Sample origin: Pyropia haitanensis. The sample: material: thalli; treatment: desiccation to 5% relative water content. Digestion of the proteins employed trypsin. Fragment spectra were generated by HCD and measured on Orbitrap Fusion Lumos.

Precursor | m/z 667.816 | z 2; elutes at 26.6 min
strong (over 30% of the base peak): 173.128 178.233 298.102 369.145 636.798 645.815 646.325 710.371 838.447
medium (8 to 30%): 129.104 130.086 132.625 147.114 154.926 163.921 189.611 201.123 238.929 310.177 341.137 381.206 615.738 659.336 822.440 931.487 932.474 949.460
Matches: {"[-17.0265]-QDAAQQSLEAYK": 0.99}
Formula: C57H87N15O22
Monoisotopic mass: 1333.6150 Da
Explained intensity: 34%
Cleavages seen: 7 of 11
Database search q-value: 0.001
Protein match: Uncharacterized protein (I4F81_000679, A0ACC3BJY4)
Observed mass: 1333.617 Da
Residues the ladder does not order: Q1-A3, S7-E9
Labelled peaks:
147.11  y1
310.18  y2
381.21  y3
710.37  y6
838.45  y7
298.10  b3
369.15  b4
129.10  y1-H2O
130.09  y1-NH3
949.46  y8-NH3